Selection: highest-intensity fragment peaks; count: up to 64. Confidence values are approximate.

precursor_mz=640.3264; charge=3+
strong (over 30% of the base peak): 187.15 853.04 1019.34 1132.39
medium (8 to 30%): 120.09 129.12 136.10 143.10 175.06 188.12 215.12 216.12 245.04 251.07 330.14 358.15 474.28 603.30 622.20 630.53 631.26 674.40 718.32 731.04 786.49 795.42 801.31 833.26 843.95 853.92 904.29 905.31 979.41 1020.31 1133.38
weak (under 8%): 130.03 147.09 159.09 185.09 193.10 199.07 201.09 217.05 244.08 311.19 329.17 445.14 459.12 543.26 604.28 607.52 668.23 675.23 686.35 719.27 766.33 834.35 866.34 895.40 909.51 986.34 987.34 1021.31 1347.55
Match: TLDEISKLDADDESLVR 99%
Theoretical neutral mass: 1917.9531 Da | Explained intensity: 63% | Bonds covered: 14 of 16 | Taxon: Exaiptasia diaphana
What each peak is:
- y(1) +R, 175.06
- y(4) +SLV, 474.28
- y(5) +E, 603.30
- y(6) +D, 718.32
- y(7) +D, 833.26
- y(8) +A, 904.29
- y(9) +D, 1019.34
- y(10) +L, 1132.39
- y(11)++ +K, 630.53
- y(12) +S, 1347.55
- y(12)++, 674.40
- y(13)++ +I, 731.04
- y(14)++ +E, 795.42
- y(15)++ +D, 853.04
- y(16)++ +L, 909.51
- b(2) +TL, 215.12
- b(3) +D, 330.14
- b(4) +E, 459.12
- y(14)-H2O++, 786.49
- y(15)-H2O++, 843.95
- a(2), 187.15
- y(11)-NH3++ or y(11)-H2O++, 622.20
- y(6) 13C, 719.27
- y(7) 13C, 834.35
- y(8) 13C, 905.31
- y(9) 13C, 1020.31
- y(10) 13C, 1133.38

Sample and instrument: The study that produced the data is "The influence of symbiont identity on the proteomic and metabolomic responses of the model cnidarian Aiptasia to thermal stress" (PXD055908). Species sampled: Exaiptasia diaphana. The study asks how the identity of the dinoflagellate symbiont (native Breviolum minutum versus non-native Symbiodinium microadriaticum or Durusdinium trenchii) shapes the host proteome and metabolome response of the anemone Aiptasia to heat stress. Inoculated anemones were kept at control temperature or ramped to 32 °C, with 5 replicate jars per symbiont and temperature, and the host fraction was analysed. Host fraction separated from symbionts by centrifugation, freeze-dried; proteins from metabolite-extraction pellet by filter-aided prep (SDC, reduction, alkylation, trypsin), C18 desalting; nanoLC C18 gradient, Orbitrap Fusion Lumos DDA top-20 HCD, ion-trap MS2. Recorded for this sample: material: host tissue fraction (symbionts removed). Protease: trypsin. Fragmentation by HCD; spectra measured on Orbitrap Fusion Lumos. Fragments were measured at unit resolution, so match them within 0.5 m/z.